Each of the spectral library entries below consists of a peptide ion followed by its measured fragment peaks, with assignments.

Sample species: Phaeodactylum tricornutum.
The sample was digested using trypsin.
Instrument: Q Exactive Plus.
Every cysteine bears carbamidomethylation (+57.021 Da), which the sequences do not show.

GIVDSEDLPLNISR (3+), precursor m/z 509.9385
110.071 11
120.081 30
129.102 13
136.075 36
143.117 95 a2
147.112 10
171.112 32 b2
173.128 73
175.118 31 y1
183.149 21
185.128 12
185.164 11
199.180 17
201.123 56
211.143 13
215.102 10
249.159 11
255.145 16
262.150 14 y2
314.097 12 internal-DSE-H2O
314.206 13
325.186 15 internal-PLN
332.108 21 internal-DSE
350.210 22 y6^2+
392.180 14
447.133 18 internal-DSED
476.260 48
489.276 53 y4
522.312 19
591.287 35
602.360 35 y5
609.335 12
651.370 15
699.412 100 y6
704.369 35
764.453 13
812.503 12 y7
817.454 24
835.503 10
920.541 17
Confidence in the match: 0.99